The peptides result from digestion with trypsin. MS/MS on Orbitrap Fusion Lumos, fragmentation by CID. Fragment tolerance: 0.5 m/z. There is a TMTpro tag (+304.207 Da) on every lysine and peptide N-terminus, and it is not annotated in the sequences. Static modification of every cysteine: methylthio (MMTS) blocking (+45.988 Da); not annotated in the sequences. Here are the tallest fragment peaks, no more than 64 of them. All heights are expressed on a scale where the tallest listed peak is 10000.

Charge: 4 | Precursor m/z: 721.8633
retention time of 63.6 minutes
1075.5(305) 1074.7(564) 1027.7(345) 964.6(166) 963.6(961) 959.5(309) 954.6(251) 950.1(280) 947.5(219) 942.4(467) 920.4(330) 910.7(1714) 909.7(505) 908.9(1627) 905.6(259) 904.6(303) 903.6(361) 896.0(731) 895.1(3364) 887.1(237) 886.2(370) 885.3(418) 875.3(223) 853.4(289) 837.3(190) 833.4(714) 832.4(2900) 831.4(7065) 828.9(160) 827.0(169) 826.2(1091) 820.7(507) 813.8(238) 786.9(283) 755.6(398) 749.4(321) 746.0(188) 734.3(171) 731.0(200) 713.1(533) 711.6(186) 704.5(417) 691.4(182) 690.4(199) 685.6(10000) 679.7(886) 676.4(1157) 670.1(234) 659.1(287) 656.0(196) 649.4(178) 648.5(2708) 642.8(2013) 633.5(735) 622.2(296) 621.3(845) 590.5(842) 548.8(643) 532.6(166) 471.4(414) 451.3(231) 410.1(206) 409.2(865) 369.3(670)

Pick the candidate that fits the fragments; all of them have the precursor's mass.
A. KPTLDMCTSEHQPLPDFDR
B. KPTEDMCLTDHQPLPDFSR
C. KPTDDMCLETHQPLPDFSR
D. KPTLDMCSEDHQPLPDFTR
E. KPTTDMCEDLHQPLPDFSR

B

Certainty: confident, 99%
Fragment matches: {"y3+": 409.2, "y5+": 621.3, "y7+": 831.4, "y8+": 959.5, "y9++": 548.8, "y14++": 853.4, "y15++": 910.7, "b5++": 590.5, "b10++": 895.1, "b11++": 963.6, "b11+++": 642.8, "b12++": 1027.7, "b12+++": 685.6, "b16+++": 826.2, "y3+ isotope": 410.1, "y5+ isotope": 622.2, "y7+ isotope": 832.4}